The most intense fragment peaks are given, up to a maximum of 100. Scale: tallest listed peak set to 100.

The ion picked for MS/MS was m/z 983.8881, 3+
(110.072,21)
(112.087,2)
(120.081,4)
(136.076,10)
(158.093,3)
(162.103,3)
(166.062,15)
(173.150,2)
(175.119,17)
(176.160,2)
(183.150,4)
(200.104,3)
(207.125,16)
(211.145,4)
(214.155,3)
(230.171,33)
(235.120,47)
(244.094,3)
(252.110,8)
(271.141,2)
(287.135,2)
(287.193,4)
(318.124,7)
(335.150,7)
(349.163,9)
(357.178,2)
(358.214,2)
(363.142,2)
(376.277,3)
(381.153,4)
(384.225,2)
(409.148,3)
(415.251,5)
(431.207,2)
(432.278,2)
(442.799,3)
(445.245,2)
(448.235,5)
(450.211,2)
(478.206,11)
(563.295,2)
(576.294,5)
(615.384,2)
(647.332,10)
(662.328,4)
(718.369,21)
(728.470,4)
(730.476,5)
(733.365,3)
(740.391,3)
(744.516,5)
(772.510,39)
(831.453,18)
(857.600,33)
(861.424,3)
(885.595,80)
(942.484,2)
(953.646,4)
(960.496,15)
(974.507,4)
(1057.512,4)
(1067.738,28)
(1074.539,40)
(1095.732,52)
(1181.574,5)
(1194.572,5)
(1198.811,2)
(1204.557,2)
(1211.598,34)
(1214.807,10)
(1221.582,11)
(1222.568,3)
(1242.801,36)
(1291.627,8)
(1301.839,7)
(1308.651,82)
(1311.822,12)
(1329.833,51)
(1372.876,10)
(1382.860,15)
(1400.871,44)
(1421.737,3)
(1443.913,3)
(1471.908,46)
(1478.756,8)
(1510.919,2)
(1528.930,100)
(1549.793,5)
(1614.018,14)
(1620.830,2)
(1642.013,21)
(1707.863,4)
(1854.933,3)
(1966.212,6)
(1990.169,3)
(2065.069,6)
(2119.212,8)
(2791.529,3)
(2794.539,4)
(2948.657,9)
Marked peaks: y1 = 175.119; y2 = 335.150; y3 = 448.235; y4 = 576.294; y5 = 647.332; y6 = 718.369; y7 = 831.453; y8 = 960.496; y9 = 1074.539; y10 = 1211.598; y11 = 1308.651; y12 = 1421.737; y13 = 1478.756; y14 = 1549.793; y15 = 1620.830; y16 = 1707.863; y17 = 1854.933; y19 = 2065.069; b1 = 287.193; b2 = 415.251; b3 = 772.510; b4 = 885.595; b6 = 1095.732; b7 = 1242.801; b8 = 1329.833; b9 = 1400.871; b10 = 1471.908; b11 = 1528.930; b12 = 1642.013; b15 = 1990.169; b16 = 2119.212; y1-NH3 = 158.093; y2-NH3 = 318.124; y3-NH3 = 431.207; y8-H2O = 942.484; y9-NH3 = 1057.512; y10-NH3 = 1194.572; y11-NH3 = 1291.627; b8-H2O = 1311.822; b9-H2O = 1382.860; b11-H2O = 1510.919; a3 = 744.516; a4 = 857.600; a6 = 1067.738; a7 = 1214.807; a8 = 1301.839; a9 = 1372.876; a10 = 1443.913; a12 = 1614.018; int. IP-CO = 183.150; int. AQ = 200.104; int. PH-CO = 207.125; int. IP = 211.145; int. PH = 235.120; int. NE = 244.094; int. HN = 252.110; int. AAQ = 271.141; int. SAAG = 287.135; int. PHN = 349.163; int. NEI = 357.178; int. PIF = 358.214; int. HNE-H2O = 363.142; int. HNE = 381.153; int. IAAQ = 384.225; int. PIFS = 445.245; int. PHNE = 478.206; int. PHNEIA = 662.328; H immonium = 110.072; R-NH3 immonium = 112.087; F immonium = 120.081; intact tag = 230.171
Suggested sequence: [+229.1629]-GQK[+229.1629]IPIFSAAGLPHNEIAAQIC[+57.0215]R
Estimated probability: 0.99
Other contenders: none
Modified residues: a TMT 6/10/11-plex tag on the N-terminus, a TMT 6/10/11-plex tag on K3 and carbamidomethylation on C22; Molecular formula: C126[13C]8H219N35[15N]2O35S; Order taken from the database: P5-I6

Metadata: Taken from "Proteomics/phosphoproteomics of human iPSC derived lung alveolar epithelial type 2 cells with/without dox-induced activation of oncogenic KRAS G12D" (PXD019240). The sample originates from Homo sapiens. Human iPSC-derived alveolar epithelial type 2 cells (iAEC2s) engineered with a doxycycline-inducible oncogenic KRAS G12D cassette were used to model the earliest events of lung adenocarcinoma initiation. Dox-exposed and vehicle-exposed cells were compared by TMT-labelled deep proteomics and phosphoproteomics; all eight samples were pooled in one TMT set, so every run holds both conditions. The sample: strain: iPSC line with NKX2-1 GFP and SFTPC tdTomato reporters; material: iPSC-derived alveolar epithelial type 2 cells; genotype: doxycycline-inducible KRAS G12D in AAVS1; extract: whole proteome; tmt mix: doxycycline vs vehicle. Proteins were digested with trypsin. MS instrument: Q Exactive HF-X. The peak lists were processed by MaxQuant, which moves fragments of known charge to their 1+ m/z.